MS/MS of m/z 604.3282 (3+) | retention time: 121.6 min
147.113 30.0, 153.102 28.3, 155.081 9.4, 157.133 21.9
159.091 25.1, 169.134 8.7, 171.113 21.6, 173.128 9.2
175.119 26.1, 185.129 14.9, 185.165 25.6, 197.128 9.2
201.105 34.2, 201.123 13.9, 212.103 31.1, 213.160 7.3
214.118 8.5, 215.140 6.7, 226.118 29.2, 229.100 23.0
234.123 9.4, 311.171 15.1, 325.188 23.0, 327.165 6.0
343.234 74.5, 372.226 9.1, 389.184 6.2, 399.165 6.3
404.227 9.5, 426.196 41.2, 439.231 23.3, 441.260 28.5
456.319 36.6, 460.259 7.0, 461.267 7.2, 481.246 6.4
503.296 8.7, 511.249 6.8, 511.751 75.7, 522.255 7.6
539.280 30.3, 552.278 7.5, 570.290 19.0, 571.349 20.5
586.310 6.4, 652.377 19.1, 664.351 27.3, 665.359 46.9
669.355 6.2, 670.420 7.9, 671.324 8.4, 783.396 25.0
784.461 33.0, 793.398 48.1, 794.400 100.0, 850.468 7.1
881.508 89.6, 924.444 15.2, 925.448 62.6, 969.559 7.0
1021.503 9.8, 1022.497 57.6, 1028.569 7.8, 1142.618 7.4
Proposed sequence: IGSSPGAVNFPNVDLPVK, probability 0.99
Error: +0.1 ppm
Cleavages seen: 11 of 17
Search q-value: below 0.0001
Protein match: D-3-phosphoglycerate dehydrogenase (B9G79_04795, A0A1Z3N641)
Taxon: Bdellovibrio bacteriovorus
Observed mass: 1809.963 Da
Order taken from the database: I1-G2, S3-A7, P16-V17
Peak identities: y1 at 147.113, b2-H2O at 153.102, b2 at 171.113, int PGA at 226.118, int PNV at 311.171, int PGAV at 325.188, b4-H2O at 327.165, y3 at 343.234, int PNVD at 426.196, int PGAVN at 439.231, y8(2+) at 441.260, y4 at 456.319, b6-H2O at 481.246, int PNVDL at 539.280, b7-H2O at 552.278, b7 at 570.290, y5 at 571.349, b8 at 669.355, y6 at 670.420, b9 at 783.396, y7 at 784.461, y8 at 881.508, y9 at 1028.569, y10 at 1142.618

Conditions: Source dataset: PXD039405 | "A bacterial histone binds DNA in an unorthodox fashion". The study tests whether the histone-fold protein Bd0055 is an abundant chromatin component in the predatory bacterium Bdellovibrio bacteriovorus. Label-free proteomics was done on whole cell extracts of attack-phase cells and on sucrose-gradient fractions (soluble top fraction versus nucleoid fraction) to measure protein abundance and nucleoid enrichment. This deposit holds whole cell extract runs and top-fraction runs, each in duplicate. Experimental condition: organism: Bdellovibrio bacteriovorus; material: cells; extract: whole cell extract; method: Q Exactive, HCD, 120 min gradient. The sample was digested using trypsin. Fragmented by HCD.